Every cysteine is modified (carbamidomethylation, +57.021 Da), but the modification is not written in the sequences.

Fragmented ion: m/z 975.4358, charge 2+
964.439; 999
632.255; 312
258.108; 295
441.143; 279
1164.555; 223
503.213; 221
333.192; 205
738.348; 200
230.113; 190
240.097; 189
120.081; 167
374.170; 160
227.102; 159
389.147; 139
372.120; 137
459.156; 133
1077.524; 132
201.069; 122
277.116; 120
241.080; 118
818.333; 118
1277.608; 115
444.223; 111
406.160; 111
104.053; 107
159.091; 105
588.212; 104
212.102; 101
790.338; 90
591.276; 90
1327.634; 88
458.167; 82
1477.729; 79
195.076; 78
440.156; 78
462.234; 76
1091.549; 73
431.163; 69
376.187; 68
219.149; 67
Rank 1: QEM[Oxidation]AFYSLPEFEEWK (prob. 99%)
Calculated monoisotopic mass: 1948.8553 Da; Intensity explained: 73%; Residues whose order the peaks leave open: Q1-E2, M3-Y6, P9-E10, W14-K15
Assigned peaks: [(964.439, "y7+"), (632.255, "int. PEFEE"), (258.108, "b2+"), (1164.555, "y9+"), (503.213, "int. PEFE"), (333.192, "y2+"), (738.348, "y5+"), (230.113, "a2+"), (240.097, "b2-H2O+"), (120.081, "immonium F"), (374.170, "int. PEF"), (227.102, "int. PE"), (459.156, "b4-NH3+"), (1077.524, "y8+"), (277.116, "int. EF"), (241.080, "b2-NH3+"), (818.333, "int. PEFEEW"), (444.223, "y3-H2O+"), (406.160, "int. EFE"), (104.053, "immonium M"), (159.091, "immonium W"), (591.276, "y4+"), (458.167, "b4-H2O+"), (462.234, "y3+")]

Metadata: Proteolysis: trypsin. Mass spectrometer: Orbitrap Fusion Lumos.